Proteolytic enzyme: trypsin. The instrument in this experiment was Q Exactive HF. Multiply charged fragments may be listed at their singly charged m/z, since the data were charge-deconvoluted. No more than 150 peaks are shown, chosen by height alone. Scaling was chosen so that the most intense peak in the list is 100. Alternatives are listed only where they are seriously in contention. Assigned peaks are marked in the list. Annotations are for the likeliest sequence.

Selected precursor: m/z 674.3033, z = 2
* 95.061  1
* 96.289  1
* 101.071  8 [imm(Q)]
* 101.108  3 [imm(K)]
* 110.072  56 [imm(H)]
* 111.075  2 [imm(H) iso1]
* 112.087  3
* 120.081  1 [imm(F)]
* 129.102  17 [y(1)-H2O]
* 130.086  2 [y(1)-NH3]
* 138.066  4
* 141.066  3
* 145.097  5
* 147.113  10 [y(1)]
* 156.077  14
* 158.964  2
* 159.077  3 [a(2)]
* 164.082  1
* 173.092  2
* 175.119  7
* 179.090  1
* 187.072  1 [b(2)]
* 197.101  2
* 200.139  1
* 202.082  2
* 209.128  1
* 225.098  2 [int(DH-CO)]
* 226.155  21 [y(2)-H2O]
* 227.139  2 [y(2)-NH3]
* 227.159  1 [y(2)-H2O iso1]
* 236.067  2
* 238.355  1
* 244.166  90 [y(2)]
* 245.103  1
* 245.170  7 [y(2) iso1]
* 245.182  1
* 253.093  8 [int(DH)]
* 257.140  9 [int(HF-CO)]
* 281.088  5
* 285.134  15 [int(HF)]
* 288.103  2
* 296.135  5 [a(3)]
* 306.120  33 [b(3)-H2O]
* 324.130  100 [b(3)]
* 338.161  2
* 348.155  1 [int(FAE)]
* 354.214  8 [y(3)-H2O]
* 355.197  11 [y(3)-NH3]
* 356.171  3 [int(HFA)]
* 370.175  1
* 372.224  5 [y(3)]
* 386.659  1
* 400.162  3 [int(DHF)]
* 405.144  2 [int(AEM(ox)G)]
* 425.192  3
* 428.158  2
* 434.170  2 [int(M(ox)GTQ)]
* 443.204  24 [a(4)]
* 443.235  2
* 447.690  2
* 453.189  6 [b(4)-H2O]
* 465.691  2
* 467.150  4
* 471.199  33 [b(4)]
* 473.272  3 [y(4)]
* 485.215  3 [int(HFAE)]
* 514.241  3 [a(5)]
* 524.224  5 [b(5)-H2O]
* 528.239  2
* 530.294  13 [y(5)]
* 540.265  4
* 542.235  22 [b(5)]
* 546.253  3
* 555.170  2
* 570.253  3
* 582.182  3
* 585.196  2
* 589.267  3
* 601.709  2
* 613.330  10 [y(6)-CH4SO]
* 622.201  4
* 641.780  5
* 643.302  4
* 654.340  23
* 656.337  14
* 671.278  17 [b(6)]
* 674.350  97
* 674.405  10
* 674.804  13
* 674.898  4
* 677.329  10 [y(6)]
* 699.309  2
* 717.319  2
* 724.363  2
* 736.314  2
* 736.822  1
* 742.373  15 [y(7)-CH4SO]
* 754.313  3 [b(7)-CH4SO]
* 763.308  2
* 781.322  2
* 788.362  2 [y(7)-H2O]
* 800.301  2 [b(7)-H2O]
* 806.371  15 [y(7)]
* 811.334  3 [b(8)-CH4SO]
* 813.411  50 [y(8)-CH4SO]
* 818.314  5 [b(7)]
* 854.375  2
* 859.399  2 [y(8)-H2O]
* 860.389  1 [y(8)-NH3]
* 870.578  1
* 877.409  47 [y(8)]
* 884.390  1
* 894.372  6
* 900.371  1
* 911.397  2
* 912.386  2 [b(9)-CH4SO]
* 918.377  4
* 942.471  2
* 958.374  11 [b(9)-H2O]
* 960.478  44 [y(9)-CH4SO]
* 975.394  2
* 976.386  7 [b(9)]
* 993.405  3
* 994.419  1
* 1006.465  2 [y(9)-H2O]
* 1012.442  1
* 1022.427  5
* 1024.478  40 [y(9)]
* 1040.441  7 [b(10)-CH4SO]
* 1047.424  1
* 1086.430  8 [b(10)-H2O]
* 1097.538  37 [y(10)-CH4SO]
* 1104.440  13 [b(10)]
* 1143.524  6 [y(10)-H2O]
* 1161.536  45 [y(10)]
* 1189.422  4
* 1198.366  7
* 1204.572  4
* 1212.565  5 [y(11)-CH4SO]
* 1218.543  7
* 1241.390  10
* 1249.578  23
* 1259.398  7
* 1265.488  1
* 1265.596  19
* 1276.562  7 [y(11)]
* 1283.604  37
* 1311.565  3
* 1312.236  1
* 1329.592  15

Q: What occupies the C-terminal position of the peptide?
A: K, that is, lysine.

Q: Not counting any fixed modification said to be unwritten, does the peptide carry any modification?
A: Yes, as follows: oxidation on M7.

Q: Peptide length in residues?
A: Residues: 12.

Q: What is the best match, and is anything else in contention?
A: ADHFAEM(ox)GTQPK
Probability correct: 0.99

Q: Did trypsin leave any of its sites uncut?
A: None were missed.

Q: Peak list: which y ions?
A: y1, y2, y3, y4, y5, y6, y7, y8, y9, y10 and y11.

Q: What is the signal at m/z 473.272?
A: The peak at m/z 473.272 belongs to y(4), i.e. the last 4 residues (TQPK), charge 1+.

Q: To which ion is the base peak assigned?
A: m/z: 324.130 | Ion: b(3) | Description: the first 3 residues (ADH), charge 1+